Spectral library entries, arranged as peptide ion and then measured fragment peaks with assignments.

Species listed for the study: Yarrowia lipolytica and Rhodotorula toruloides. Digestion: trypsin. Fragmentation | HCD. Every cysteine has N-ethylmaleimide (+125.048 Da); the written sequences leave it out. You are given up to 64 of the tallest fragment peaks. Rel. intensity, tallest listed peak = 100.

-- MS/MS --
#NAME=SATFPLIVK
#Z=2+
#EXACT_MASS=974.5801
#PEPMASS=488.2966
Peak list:
120.080:10 F immonium
129.101:3 y1-H2O
130.085:3 y1-NH3
131.080:53 a2
131.092:2
136.075:2
147.112:10 y1
159.075:30 b2
159.091:2
178.315:4
183.149:2 internal PL-CO
187.107:2
201.122:2
203.117:3
211.143:5 internal PL
214.118:3
215.101:3
221.105:2
221.127:26 internal TF-CO
231.112:10 internal TF-H2O
233.164:2
242.112:11 b3-H2O
246.180:7 y2
249.122:10 internal TF
260.123:14 b3
261.158:2
285.203:8 y5^2
318.152:2
324.227:10 internal PLI
342.149:2
358.738:7 y6^2
359.264:6 y3
361.186:11
371.180:2
375.172:4
389.182:9 b4-H2O
395.300:2
400.256:10 y7-H2O^2
409.261:4 y7^2
423.296:5 internal PLIV
435.774:11 y8-H2O^2
457.770:6
459.258:2 internal TFPL
471.298:2 internal FPLI
472.351:2 y4
479.291:38 prec-H2O^2
540.725:2
551.390:2
554.329:3
569.401:100 y5
569.507:2
572.341:4
599.313:2 b6-H2O
616.324:2
653.400:2
671.416:2
698.463:2
712.403:4 b7-H2O
716.469:40 y6
799.511:2 y7-H2O
811.468:2 b8-H2O
817.517:80 y7
827.500:2
888.559:3 y8
Confidence: confident, 99%

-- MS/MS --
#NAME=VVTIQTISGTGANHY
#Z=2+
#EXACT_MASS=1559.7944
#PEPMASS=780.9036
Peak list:
110.071:6 H immonium
115.278:4
129.495:3
146.247:4
148.218:23
148.231:6
148.236:6
166.864:6
171.148:43 a2
178.314:10
187.143:30 internal TI-CO
195.044:4
197.128:5 internal TI-H2O
199.143:36 b2
212.103:5 internal QT-H2O
215.140:11 internal TI
230.114:5 internal QT
242.150:8 internal IQ
256.166:6
282.180:49 b3-H2O
300.191:49 b3
319.139:16 y2
325.190:6
343.197:13 internal TIQ
370.171:5
385.278:7 a4
395.264:23 b4-H2O
413.279:6 b4
426.238:7
427.261:5
433.181:8 y3
496.313:5
523.331:6
525.303:9
538.243:6
561.241:16 y5
565.763:8 y11-H2O^2
624.372:8 b6-H2O
642.379:5 b6
662.290:16 y6
701.294:7 y7-H2O
719.310:39 y7
788.326:10 y8-H2O
806.342:100 y8
851.447:8
901.416:5 y9-H2O
919.425:43 y9
1002.464:6 y10-H2O
1020.475:79 y10
1092.558:6
1113.517:9
1130.519:16 y11-H2O
1131.503:47 y11-NH3
1148.533:52 y11
1191.636:7
1261.620:23 y12
1344.625:5
1362.666:32 y13
Confidence: confident, 99%